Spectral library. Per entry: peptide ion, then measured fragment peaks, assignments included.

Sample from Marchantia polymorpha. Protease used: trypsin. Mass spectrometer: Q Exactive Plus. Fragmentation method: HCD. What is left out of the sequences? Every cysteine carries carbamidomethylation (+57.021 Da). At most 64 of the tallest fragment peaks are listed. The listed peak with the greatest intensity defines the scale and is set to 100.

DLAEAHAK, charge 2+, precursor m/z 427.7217
101.0712=5
102.0553=3 [Imm-E]
104.0708=7
110.0713=8 [Imm-H]
113.0708=2
115.0505=2
120.0810=3
122.0811=8
127.0497=3
127.0728=2
127.0866=2
128.0816=7
129.1023=18 [y1-H2O]
130.0863=6 [y1-NH3]
136.0756=4
139.0723=9
141.1020=3
145.0603=4
145.0971=2
147.1124=13 [y1]
151.0724=3
155.0813=2
156.1013=3
157.0966=2
159.0761=3
172.0711=2
173.0924=2
175.1189=8
183.1125=7
183.1480=2
185.0909=3
201.0934=2
201.1230=100 [a2]
201.1423=3
203.1275=10
204.1338=4
209.1028=6 [internal AH]
211.1053=3 [b2-H2O]
211.1432=3
215.1376=2
218.1501=4 [y2]
229.1174=23 [b2]
235.1075=2
237.1238=2
243.1088=2
263.0766=2
280.1396=3 [internal AHA]
297.1542=2
300.1584=2 [b3]
313.6663=3 [y6²⁺]
338.1455=4 [internal EAH]
355.2085=7 [y3]
362.6777=3
381.1855=5
409.1822=10 [internal AEAH]
418.7065=3
480.2186=9
537.2720=3 [y5-H2O]
555.2872=16 [y5]
591.2931=2
597.3353=2
608.3038=2
626.2261=3
626.3247=44 [y6]
Probability correct: 0.95

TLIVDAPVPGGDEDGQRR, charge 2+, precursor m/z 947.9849
105.3244=3
105.3321=14
105.3800=3
105.3879=15
105.3954=4
105.4428=3
110.0711=2
112.0876=1 [Imm-R-NH3]
120.0810=2
129.1023=3
132.6474=1
136.0758=2
175.1184=10 [y1]
187.1441=2 [a2]
210.5545=1
215.1385=8 [b2]
220.2707=1
236.9961=1
248.2480=1
256.8071=1
266.2365=1
327.1265=2 [internal PGGD]
328.1876=2 [internal IVD]
328.2237=5 [b3]
414.2703=2
427.2902=2 [b4]
482.2631=3
500.2728=2
514.2833=3
516.2981=19 [y4]
542.3171=2 [b5]
543.7487=6 [y10²⁺]
571.1984=4 [internal PGGDED]
595.3499=4 [b6-H2O]
613.3536=3 [b6]
631.3286=2 [y5]
641.8099=7 [y12²⁺]
668.3215=3 [y13-H2O²⁺]
668.8188=4 [y13-NH3²⁺]
677.3270=100 [y13²⁺]
734.8364=2 [y14²⁺]
742.3596=4 [y6-H2O]
760.3713=5 [y6]
767.3154=2
784.3713=2 [y15²⁺]
798.8555=2
809.4758=5 [b8]
840.9213=3 [y16²⁺]
841.4105=2
925.9703=6
938.9778=5 [p-H2O²⁺]
939.4708=8 [p-NH3²⁺]
1026.4644=2
1068.4827=3 [y10-H2O]
1069.4611=6 [y10-NH3]
1086.4854=3 [y10]
1135.5739=2
1264.6016=2 [y12-H2O]
1265.5736=7 [y12-NH3]
1282.6097=4 [y12]
1379.6725=2 [b14]
1721.8220=3
1895.0155=2
1897.3356=2
Probability correct: 0.99

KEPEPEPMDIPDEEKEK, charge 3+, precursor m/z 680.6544
129.1020=50 [y1-H2O]
136.0755=12
147.1126=8 [y1]
157.1333=17
166.0858=22
175.1183=10
183.1126=9
185.1286=9
187.1072=7
193.0968=12
199.1068=10 [internal EP-CO]
201.1231=6
213.0862=5 [internal PD]
221.0913=9
227.1019=27 [internal EP]
240.1335=32 [b2-H2O]
247.1102=14
258.1442=12 [b2]
304.1309=10
307.1422=6
336.1183=24
344.1266=44 [internal PMD]
404.1974=7 [b7²⁺]
428.7041=7 [y7-H2O²⁺]
429.2118=6
435.1819=6
437.7094=73 [y7²⁺]
453.1989=11 [internal EPEP]
457.2074=6 [internal PMDI]
471.1717=7 [internal PDEE]
484.2383=27 [b4]
494.2503=8 [y8²⁺]
570.2203=14 [internal PEPMD]
571.2816=7
599.2600=12
607.3397=6
631.2516=6
635.2805=21
648.7874=10
654.2849=11
662.3324=12 [y5]
665.8102=20 [y11²⁺]
700.3179=6
710.3323=40 [b6]
728.3025=8 [internal PDEEKE]
753.3459=7
764.3234=10
777.3621=14 [y6]
778.8573=14 [y13²⁺]
796.3148=12
863.3824=8
874.4124=100 [y7]
891.9045=8 [y15²⁺]
925.3964=12
926.3946=14
927.3875=23
987.4968=11 [y8]
1053.4528=53 [b9]
1102.5236=10 [y9]
1113.4618=17
1114.4635=26
1166.5382=14 [b10]
1167.5203=6
1330.6061=10 [y11]
Probability correct: 0.99